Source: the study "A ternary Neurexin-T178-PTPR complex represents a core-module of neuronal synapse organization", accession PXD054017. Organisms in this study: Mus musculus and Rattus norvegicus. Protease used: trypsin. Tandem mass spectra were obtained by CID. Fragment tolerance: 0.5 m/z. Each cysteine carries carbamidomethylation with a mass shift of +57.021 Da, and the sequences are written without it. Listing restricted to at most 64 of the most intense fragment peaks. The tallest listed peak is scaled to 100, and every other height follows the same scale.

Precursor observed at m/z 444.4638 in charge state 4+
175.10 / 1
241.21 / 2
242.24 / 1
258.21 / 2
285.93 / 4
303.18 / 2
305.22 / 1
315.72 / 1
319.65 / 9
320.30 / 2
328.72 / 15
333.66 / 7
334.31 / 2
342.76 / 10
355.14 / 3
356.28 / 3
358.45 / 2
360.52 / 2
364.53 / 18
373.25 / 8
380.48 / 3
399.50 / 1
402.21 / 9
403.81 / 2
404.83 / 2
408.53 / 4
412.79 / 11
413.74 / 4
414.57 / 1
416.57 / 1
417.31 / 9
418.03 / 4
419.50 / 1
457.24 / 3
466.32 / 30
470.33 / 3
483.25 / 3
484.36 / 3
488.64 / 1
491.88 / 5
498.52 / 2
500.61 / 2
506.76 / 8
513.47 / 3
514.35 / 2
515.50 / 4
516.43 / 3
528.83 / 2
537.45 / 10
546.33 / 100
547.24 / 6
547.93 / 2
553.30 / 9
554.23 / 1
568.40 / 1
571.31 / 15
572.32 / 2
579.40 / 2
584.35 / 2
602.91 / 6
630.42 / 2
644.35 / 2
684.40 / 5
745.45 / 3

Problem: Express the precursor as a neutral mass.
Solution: Applying (m/z − 1.00728) × 4 yields 1773.826 Da.

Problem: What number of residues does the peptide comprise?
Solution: Residue count: 16.

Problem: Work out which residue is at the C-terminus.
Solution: Lysine, K.

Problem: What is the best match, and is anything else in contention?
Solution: TRPESICSVTSSGHEK
Confidence: 0.99

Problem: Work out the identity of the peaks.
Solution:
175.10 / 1 ?
241.21 / 2 ?
242.24 / 1 ?
258.21 / 2 ?
285.93 / 4 ?
303.18 / 2 ?
305.22 / 1 ?
315.72 / 1 ?
319.65 / 9 ?
320.30 / 2 ?
328.72 / 15 ?
333.66 / 7 ?
334.31 / 2 ?
342.76 / 10 b6²⁺
355.14 / 3 b3
356.28 / 3 ?
358.45 / 2 ?
360.52 / 2 ?
364.53 / 18 ?
373.25 / 8 ?
380.48 / 3 ?
399.50 / 1 ?
402.21 / 9 y11³⁺
403.81 / 2 ?
404.83 / 2 ?
408.53 / 4 ?
412.79 / 11 ?
413.74 / 4 ?
414.57 / 1 ?
416.57 / 1 ?
417.31 / 9 ?
418.03 / 4 ?
419.50 / 1 ?
457.24 / 3 ?
466.32 / 30 y9²⁺ or b8²⁺
470.33 / 3 y4
483.25 / 3 ?
484.36 / 3 b4
488.64 / 1 ?
491.88 / 5 ?
498.52 / 2 ?
500.61 / 2 ?
506.76 / 8 y14³⁺ or b9-H2O²⁺
513.47 / 3 ?
514.35 / 2 ?
515.50 / 4 ?
516.43 / 3 ?
528.83 / 2 ?
537.45 / 10 y10-H2O²⁺
546.33 / 100 y10²⁺
547.24 / 6 ?
547.93 / 2 ?
553.30 / 9 b5-H2O
554.23 / 1 b5-H2O isotope
568.40 / 1 ?
571.31 / 15 b5
572.32 / 2 b5 isotope
579.40 / 2 ?
584.35 / 2 ?
602.91 / 6 y11²⁺
630.42 / 2 ?
644.35 / 2 y6
684.40 / 5 b6
745.45 / 3 y7